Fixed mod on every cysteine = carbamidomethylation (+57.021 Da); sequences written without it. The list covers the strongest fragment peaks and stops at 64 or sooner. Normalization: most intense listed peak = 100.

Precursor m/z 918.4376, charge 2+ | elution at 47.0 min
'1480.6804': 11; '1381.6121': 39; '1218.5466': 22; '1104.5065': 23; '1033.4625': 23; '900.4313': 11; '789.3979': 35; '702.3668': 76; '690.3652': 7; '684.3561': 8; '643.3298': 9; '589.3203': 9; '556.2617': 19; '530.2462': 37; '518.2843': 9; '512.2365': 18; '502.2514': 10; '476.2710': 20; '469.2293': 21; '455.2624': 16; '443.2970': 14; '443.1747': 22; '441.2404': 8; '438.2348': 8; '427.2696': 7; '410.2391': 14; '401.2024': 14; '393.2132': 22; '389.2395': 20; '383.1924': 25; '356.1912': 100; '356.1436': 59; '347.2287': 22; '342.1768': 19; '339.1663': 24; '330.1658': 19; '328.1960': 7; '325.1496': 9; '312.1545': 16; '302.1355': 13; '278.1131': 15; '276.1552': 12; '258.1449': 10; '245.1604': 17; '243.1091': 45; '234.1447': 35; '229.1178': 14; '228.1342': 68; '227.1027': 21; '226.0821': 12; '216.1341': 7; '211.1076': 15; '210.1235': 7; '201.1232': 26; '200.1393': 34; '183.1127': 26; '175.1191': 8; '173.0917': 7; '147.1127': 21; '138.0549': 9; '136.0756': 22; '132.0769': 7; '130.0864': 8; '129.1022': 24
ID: LNQVYNADESPEEISK [secure, 99%]
PTMs: none
Calculated mass: 1834.8585 Da
Share of listed intensity explained: 74%
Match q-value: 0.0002
Precursor neutral mass: 1834.861 Da
Residues whose order the peaks leave open: L1-N2, D8-E9, P11-E12
Interpreted peaks: b3 at 356.1912, y6 at 702.3668, b2 at 228.1342, int PEE at 356.1436, int NQ at 243.1091, y12 at 1381.6121, y7 at 789.3979, y2 at 234.1447, a2 at 200.1393, int IS at 201.1232, int IS-18 at 183.1127, y1-18 at 129.1022, b3-17 at 339.1663, y9 at 1033.4625, y10 at 1104.5065, y11 at 1218.5466, Y immonium at 136.0756, int ESPE at 443.1747, y3 at 347.2287, int PE at 227.1027, int PEEI at 469.2293, y1 at 147.1127, y4 at 476.2710, int NQV at 342.1768, int EIS at 330.1658, int PEEIS at 556.2617, int EIS-18 at 312.1545, b4 at 455.2624, b2-17 at 211.1076, int YN at 278.1131, y13 at 1480.6804, y1-17 at 130.0864, b4-17 at 438.2348, y6-18 at 684.3561, a3 at 328.1960, y2-18 at 216.1341, a4 at 427.2696, b2-18 at 210.1235

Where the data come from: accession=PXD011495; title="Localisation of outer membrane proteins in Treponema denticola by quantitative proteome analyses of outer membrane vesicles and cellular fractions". Sampled organism(s): Treponema denticola ATCC 35405. Proteins were proteolysed with trypsin. Acquired on Q Exactive.